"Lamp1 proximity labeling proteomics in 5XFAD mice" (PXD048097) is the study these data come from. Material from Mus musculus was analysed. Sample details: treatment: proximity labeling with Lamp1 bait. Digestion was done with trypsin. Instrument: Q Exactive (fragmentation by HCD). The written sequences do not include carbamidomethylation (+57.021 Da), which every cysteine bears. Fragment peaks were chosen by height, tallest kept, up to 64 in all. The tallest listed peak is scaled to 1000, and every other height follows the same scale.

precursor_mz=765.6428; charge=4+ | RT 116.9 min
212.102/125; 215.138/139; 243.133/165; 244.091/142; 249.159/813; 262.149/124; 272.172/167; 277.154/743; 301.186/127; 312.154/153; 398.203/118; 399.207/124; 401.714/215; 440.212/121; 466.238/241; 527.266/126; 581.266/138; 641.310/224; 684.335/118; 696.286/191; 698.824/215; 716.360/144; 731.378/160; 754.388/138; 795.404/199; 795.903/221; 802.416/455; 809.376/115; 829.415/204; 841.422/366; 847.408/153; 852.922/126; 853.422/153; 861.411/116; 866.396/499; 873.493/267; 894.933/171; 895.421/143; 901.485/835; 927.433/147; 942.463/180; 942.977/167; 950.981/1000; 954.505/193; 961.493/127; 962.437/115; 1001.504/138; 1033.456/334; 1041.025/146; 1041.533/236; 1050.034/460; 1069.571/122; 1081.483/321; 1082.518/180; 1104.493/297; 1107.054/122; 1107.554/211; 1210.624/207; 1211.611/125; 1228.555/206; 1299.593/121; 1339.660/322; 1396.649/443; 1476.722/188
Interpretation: LYLEGTGINPTPVDLHEQQLSLNQHSR, very strong, 99%
PTMs: none
Error: -1.7 ppm
Bonds covered: 17 of 26
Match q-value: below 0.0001
Protein's organism: Mus musculus
Observed mass: 3058.542 Da
Residues the ladder does not order: L1-Y2, L3-I8, P12-V13, S26-R27
Assignments: 950.981 -> y16++ | 249.159 -> a2 | 277.154 -> b2 | 1050.034 -> y18++ | 841.422 -> y7 | 1339.660 -> y11 | 1041.533 -> y18-H2O++ isotope | 641.310 -> y5 | 795.903 -> y13++ isotope | 1107.554 -> y19++ isotope | 1210.624 -> y10 | 795.404 -> y13++ | 954.505 -> y8 | 1476.722 -> y12 | 942.463 -> y16-NH3++ | 243.133 -> int(LE) | 853.422 -> y14++ isotope | 312.154 -> y5-H2O++ | 1041.025 -> y18-H2O++ | 716.360 -> b7-H2O | 215.138 -> int(LE-CO) | 754.388 -> y6 | 1001.504 -> y17++ | 961.493 -> b9 | 527.266 -> y4 | 852.922 -> y14++ | 212.102 -> int(NP) | 262.149 -> y2 | 399.207 -> y3 | 1107.054 -> y19++